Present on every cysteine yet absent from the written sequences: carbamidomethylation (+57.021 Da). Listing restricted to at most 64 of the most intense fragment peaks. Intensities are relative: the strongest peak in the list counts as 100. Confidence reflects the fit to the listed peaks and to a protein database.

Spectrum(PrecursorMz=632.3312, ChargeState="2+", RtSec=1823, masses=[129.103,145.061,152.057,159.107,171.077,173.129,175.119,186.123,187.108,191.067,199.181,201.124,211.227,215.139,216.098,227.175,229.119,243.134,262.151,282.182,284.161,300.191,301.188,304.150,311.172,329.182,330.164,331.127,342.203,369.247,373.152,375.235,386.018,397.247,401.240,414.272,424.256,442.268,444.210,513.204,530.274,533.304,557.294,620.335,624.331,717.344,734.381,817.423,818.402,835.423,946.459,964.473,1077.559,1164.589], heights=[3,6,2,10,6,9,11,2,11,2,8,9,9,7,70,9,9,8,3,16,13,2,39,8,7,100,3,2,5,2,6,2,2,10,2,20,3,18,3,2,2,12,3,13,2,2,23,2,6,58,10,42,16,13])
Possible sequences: {"VSLETNSGTISR": 0.99}
Modified residues: none; Calculated mass: 1262.6466 Da; Precursor error: +1.0 ppm; Organism: Brucella abortus; Precursor neutral mass: 1262.648 Da; Stretches of unproven order: G8-T9
Fragment annotation: 175.119: y1, 187.108: b2, 262.151: y2, 282.182: b3-18, 300.191: b3, 330.164: SLE internal, 375.235: y3, 533.304: y5, 620.335: y6, 734.381: y7, 817.423: y8-18, 818.402: y8-17, 835.423: y8, 946.459: y9-18, 964.473: y9, 1077.559: y10, 1164.589: y11

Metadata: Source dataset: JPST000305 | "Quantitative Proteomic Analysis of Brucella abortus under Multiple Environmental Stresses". The origin of the sample is Brucella abortus. Sample details: strain: 104-M; material: cells. Proteolysis: trypsin. Acquired on Q Exactive.